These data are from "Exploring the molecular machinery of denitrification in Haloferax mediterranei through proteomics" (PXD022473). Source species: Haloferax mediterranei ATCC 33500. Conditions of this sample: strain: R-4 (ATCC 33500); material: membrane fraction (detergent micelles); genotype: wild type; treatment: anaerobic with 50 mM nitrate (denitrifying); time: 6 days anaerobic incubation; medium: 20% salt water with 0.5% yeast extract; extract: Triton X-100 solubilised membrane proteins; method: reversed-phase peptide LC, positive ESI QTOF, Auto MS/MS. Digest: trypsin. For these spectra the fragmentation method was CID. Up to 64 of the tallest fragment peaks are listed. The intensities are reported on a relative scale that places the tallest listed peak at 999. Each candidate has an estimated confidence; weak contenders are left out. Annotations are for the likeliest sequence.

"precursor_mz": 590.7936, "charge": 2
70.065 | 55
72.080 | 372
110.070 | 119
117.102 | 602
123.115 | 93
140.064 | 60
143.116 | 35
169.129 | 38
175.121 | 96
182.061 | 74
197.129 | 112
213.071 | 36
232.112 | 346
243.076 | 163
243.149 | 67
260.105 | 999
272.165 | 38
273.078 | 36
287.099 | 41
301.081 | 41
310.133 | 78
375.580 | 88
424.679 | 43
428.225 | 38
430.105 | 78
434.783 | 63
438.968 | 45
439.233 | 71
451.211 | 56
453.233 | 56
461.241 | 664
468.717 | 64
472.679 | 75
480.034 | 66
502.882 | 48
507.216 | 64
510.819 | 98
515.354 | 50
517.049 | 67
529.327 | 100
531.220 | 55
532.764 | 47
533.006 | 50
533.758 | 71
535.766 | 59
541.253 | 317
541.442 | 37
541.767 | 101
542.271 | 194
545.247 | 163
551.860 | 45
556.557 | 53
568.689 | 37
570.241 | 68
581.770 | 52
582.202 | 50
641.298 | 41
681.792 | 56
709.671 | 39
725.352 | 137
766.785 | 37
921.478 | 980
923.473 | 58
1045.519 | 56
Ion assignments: 175.121 (y1); 439.233 (y3); 725.352 (y6); 921.478 (y8); 461.241 (y8++); 541.253 (y9++); 260.105 (b2); 641.298 (b6); 232.112 (a2); 197.129 (int(PV)); 70.065 (imm. P); 72.080 (imm. V)
Sequences that fit:
1. VC(cam)PVNATYTR	very high, 99%
Formula: C50H81N15O16S
Bond coverage: 6 of 9
Protein: 4Fe-4S dicluster domain-containing protein (hmoA, I3R6N9)
Species: Haloferax mediterranei